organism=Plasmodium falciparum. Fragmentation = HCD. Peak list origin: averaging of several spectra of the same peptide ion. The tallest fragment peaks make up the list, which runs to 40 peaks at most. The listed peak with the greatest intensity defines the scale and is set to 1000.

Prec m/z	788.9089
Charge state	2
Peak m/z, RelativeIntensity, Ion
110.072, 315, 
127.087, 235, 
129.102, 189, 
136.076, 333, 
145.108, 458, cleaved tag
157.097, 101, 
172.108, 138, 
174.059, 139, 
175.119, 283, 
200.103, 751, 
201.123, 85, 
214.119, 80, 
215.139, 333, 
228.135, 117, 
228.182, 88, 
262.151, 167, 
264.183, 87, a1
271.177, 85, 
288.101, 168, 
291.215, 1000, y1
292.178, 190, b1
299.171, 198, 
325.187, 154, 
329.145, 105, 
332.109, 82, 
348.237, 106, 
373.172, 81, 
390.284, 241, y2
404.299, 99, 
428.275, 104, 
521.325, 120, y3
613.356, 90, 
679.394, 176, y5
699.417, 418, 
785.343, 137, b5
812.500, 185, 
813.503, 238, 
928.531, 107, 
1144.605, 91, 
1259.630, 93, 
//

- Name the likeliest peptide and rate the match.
  (+144.10)-FFGC(+57.02)ELGTMVK(+144.10)
Match confidence: almost certain, 99%
Not ruled out: nothing close